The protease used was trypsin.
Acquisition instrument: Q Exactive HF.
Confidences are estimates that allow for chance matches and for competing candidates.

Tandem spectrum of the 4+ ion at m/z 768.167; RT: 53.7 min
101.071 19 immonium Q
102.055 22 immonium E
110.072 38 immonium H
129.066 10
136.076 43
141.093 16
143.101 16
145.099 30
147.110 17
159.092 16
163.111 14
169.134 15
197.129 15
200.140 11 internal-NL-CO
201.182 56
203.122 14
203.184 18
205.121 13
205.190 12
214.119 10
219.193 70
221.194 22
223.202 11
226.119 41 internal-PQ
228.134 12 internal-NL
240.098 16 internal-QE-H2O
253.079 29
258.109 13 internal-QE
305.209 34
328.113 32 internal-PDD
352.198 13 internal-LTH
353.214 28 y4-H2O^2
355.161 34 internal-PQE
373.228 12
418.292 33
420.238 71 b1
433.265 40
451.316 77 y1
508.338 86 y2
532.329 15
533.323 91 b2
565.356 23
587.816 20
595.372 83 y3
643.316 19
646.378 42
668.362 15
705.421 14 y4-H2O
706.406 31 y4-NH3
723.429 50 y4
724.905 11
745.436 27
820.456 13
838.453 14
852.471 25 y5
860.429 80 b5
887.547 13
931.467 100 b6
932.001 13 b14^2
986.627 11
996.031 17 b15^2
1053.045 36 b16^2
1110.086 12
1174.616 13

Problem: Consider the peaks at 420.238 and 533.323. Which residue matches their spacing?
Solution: The match is leucine or isoleucine (L/I): gap 113.085, residue mass 113.084.

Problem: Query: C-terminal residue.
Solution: Lysine (K)

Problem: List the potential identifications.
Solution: (itraq8)-DLPDDAPQELLTHIQNLEQSGK(itraq8)
Estimated probability: 0.99

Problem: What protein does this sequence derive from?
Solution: Sodium/potassium-transporting ATPase subunit beta (C7M84_024398, A0A3R7PTU8), residues 260 to 281.